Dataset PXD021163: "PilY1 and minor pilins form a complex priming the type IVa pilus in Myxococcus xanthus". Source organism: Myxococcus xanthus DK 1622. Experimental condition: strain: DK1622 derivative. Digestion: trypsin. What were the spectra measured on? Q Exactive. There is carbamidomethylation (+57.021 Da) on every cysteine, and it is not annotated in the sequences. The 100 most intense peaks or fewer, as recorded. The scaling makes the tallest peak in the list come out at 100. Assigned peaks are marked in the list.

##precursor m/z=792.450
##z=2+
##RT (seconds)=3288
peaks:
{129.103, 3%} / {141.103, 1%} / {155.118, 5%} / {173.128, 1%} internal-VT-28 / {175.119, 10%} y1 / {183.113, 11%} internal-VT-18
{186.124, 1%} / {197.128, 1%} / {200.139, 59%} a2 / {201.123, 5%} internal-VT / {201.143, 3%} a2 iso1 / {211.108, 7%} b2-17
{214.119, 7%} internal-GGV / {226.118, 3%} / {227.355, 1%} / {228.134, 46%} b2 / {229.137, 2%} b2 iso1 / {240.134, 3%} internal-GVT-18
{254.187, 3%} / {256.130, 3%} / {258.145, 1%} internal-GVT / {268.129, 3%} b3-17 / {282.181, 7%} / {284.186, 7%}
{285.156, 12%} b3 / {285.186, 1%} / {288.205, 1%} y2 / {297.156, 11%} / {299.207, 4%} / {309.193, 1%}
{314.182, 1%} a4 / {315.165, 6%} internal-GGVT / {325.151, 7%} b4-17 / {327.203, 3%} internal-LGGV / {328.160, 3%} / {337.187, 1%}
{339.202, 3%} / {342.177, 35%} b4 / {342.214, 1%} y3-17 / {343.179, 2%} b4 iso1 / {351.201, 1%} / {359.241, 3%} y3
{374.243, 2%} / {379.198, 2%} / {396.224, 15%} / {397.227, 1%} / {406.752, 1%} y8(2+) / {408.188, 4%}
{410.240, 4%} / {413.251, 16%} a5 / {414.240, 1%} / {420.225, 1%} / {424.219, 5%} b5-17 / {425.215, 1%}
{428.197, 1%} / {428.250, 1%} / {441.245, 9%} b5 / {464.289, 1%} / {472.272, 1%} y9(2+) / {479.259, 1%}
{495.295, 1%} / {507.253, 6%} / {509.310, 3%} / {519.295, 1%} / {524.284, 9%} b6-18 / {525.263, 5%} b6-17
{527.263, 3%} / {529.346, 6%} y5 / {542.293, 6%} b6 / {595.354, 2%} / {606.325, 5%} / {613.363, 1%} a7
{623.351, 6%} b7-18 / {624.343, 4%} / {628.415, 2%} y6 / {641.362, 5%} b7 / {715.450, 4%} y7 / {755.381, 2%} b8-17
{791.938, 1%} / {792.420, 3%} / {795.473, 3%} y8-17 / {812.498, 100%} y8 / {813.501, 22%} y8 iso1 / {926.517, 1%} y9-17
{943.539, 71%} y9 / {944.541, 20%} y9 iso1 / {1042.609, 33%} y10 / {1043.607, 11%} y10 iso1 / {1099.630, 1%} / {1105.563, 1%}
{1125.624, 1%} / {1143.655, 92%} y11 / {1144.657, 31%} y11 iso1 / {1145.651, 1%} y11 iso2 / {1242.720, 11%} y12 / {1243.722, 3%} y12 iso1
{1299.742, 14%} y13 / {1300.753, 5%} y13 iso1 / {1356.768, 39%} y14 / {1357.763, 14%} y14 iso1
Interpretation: NLGGVTVMPSVGLAIR (99%)
Chemical formula: C69H122N20O20S
Explained intensity: 86%
Taxon: Myxococcus xanthus
Observed mass: 1582.885 Da